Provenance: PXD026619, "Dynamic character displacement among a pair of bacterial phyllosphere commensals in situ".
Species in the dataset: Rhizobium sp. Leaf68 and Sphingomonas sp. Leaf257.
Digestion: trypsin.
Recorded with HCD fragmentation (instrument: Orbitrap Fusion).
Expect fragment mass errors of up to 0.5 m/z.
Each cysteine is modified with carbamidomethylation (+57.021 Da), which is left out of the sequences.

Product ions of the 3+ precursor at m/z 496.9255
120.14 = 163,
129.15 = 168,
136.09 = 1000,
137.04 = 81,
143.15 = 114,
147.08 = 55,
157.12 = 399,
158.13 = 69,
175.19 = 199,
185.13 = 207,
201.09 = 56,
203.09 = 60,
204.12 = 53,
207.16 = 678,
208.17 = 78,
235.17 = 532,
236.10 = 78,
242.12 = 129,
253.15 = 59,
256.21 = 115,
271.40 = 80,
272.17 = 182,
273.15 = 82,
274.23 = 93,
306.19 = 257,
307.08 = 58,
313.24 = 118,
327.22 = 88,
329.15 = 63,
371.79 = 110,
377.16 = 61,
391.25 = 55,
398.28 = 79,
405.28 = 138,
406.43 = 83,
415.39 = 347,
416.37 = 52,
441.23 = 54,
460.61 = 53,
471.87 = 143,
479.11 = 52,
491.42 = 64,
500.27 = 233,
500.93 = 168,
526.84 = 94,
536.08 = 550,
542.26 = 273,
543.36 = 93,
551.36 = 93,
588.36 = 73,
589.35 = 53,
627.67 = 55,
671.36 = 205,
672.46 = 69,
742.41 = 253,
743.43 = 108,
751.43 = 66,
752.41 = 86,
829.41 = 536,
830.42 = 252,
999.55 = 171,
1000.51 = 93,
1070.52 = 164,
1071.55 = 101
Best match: YAAIAGLSAEHMVR [near certain, 99%]
Formula: C65H105N19O19S; Precursor error: -0.5 ppm; Matched intensity: 70%; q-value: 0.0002; Observed mass: 1487.755 Da; Residues the ladder does not order: Y1-A2
Peak assignments:
136.09  Imm-Y
157.12  y1-H2O
175.19  y1
203.09  y3++
207.16  a2
235.17  b2
256.21  y2-H2O
274.23  y2
306.19  b3
371.79  y6++
391.25  a4
405.28  y3
415.39  y7++
471.87  y8++
500.27  y9++
526.84  y10-H2O++
536.08  y10++
542.26  y4
543.36  y4 isotope
671.36  y5
672.46  y5 isotope
742.41  y6
743.43  y6 isotope
829.41  y7
830.42  y7 isotope
999.55  y9
1000.51  y9 isotope
1070.52  y10
1071.55  y10 isotope